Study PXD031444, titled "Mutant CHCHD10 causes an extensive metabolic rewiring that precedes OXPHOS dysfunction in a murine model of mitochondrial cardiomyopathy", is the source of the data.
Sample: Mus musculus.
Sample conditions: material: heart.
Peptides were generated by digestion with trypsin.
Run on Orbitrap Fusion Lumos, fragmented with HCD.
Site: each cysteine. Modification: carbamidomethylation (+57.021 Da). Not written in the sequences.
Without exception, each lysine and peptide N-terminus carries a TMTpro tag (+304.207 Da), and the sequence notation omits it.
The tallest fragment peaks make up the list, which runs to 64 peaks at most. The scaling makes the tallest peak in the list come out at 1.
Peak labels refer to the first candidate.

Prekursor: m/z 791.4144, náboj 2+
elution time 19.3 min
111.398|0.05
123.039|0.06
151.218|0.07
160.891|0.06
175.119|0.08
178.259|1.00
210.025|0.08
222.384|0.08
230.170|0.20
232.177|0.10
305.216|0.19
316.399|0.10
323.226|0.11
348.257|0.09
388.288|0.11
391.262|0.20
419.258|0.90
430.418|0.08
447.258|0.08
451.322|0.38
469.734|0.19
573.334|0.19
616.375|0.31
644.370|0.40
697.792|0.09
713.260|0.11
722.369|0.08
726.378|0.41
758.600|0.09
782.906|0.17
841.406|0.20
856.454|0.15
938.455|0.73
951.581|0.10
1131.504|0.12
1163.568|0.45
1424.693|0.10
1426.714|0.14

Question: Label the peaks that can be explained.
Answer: {"y1": 451.322, "y3": 726.378, "y4": 841.406, "y5": 938.455, "y5 2+": 469.734, "y8": 1163.568, "b1": 419.258, "b3": 573.334, "b4": 644.370, "b6": 856.454, "b8": 1131.504, "a1": 391.262, "a4": 616.375, "parent-NH3 2+": 782.906, "whole tag": 305.216}

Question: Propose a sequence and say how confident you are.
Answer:
1. NPGAPN[Deamidated]CDK	firm

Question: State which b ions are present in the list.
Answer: b1, b3, b4, b6 and b8.

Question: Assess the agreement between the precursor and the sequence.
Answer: We calculate m/z 791.4130, so the error is +1.8 ppm.

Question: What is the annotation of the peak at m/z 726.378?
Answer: The peak at m/z 726.378 is the ion y3, which here means the last 3 residues (CDK), charge 1+.

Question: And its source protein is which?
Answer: Sarcalumenin (Srl, Q7TQ48), residues 450 to 458.